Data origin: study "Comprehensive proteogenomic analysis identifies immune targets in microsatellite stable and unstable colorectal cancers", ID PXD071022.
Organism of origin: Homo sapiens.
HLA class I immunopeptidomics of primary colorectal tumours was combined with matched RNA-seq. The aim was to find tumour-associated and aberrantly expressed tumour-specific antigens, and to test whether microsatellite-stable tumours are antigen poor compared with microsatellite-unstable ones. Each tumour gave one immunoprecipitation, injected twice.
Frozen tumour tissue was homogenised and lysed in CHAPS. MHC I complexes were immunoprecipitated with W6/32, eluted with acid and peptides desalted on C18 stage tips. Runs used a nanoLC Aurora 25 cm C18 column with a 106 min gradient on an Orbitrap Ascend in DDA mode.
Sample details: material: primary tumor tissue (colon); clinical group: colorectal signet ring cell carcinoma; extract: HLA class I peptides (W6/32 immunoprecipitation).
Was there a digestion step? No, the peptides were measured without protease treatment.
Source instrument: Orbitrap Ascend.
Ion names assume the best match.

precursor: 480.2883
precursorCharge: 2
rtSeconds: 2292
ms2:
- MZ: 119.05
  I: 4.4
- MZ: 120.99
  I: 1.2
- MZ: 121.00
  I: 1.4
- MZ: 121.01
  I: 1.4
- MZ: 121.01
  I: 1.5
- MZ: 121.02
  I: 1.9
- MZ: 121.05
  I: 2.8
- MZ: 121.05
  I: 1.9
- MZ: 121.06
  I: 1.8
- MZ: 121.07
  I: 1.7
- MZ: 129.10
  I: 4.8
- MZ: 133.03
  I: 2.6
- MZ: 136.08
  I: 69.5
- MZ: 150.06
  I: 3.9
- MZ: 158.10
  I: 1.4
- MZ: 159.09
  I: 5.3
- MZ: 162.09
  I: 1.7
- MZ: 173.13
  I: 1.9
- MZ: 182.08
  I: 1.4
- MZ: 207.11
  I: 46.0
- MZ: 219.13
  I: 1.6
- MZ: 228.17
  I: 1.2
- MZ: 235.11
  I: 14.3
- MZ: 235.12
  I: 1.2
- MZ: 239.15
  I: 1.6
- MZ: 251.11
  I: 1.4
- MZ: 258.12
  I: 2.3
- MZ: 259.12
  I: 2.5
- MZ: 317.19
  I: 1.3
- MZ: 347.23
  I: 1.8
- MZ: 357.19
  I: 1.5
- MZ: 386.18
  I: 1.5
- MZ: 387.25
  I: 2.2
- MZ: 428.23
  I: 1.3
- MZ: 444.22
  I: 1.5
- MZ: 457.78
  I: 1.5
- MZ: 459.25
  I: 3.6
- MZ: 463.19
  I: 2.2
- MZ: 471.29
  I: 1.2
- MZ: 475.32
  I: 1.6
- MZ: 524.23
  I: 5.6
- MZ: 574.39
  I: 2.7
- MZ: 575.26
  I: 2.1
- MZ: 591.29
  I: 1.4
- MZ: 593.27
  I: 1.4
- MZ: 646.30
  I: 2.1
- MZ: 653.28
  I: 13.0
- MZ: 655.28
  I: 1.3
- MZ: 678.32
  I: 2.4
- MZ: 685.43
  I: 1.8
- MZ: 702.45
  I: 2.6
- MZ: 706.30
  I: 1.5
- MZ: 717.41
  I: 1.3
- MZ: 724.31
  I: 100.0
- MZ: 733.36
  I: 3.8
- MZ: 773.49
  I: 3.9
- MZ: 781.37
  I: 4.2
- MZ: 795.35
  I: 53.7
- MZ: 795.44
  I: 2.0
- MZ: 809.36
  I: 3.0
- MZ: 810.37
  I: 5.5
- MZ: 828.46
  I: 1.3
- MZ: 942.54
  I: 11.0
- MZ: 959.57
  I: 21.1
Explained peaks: 219.13 y2 +SL, 347.23 y3 +K, 475.32 y4 +K, 574.39 y5 +V, 702.45 y6 +Q, 773.49 y7 +A, 387.25 y7 2+, 258.12 b2 +WA, 386.18 b3 +Q, 685.43 y6-NH3, 959.57 precursor, 159.09 Imm-W
Potential peptides: {"WAQVKKSL": "90%"}
Modified residues: none | Monoisotopic mass: 958.5600 Da | Precursor error: +2.1 ppm | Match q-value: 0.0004 | Observed mass: 958.562 Da | Order not shown by the fragments: S7-L8
Likely interfering peptide: YAAERSMM (2+, m/z 479.71): 150.06 y1, 235.11 b2, 524.23 y4, 591.29 b5, 653.28 y5, 678.32 b6, 724.31 y6, 795.35 y7, 809.36 b7